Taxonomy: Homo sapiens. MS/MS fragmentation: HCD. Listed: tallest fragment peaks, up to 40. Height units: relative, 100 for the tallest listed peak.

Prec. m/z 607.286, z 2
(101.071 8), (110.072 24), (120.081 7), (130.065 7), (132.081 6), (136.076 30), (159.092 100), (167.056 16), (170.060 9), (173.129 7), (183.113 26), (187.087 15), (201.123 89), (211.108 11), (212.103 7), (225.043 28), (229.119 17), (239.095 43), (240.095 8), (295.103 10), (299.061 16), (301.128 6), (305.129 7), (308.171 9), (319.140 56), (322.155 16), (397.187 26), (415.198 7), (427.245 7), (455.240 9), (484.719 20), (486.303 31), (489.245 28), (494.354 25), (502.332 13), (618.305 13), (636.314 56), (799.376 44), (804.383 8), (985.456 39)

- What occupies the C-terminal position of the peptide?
  Tyrosine, written Y.

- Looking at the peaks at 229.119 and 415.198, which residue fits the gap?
  Gap 186.079: tryptophan (W), residue mass 186.079.

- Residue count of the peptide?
  9 residues long.

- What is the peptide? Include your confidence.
  1) EVWYFGLHY	0.99

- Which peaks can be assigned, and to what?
  y2+ at 319.14, y4+ at 489.25, y5+ at 636.31, y6+ at 799.38, y7+ at 985.46, b2+ at 229.12, b3+ at 415.20, y2-H2O+ at 301.13, b2-H2O+ at 211.11, b3-H2O+ at 397.19, a2+ at 201.12, internal-GLH at 308.17, internal-FGLH at 455.24, Imm-H at 110.07, Imm-F at 120.08, Imm-Y at 136.08, Imm-W at 159.09

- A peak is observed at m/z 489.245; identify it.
  m/z 489.245 is assigned as y4+, that is, the last 4 residues (GLHY), charge 1+.